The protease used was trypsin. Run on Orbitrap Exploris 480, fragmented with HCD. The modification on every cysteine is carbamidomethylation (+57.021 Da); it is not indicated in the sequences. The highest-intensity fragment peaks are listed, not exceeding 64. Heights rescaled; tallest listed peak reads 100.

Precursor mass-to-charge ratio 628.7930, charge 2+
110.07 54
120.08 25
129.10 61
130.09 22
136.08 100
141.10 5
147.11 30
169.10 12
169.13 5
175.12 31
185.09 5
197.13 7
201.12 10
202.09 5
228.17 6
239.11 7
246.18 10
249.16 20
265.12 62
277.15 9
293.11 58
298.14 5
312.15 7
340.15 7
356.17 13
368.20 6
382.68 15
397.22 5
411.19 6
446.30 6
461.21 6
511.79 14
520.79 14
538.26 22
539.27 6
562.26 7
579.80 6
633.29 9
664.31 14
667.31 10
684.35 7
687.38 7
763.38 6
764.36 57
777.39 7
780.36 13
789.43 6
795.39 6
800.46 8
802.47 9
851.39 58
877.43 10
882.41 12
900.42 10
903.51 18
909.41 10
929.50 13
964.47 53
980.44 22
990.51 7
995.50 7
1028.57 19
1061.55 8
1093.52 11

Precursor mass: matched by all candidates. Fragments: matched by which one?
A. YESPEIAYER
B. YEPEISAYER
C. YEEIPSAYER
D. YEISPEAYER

D, that is, YEISPEAYER. Matching b and y ions: 6 for A, 5 for B, 5 for C and 9 for D.

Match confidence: near certain, 99%
Explained peaks: y(1) (175.12) | y(4) (538.26) | y(5) (667.31) | y(6) (764.36) | y(6)^2 (382.68) | y(7) (851.39) | y(8) (964.47) | y(9) (1093.52) | b(2) (293.11) | a(2) (265.12) | internal SP (185.09) | internal IS (201.12) | internal PEA (298.14) | internal PEAY (461.21) | Imm-Y (136.08)
Likely interfering peptide: YLAEFATGNDR/2 at m/z 628.80, with b(2) (277.15) | y(5) (562.26) | y(6) (633.29) | y(7) (780.36) | y(8) (909.41) | y(9) (980.44)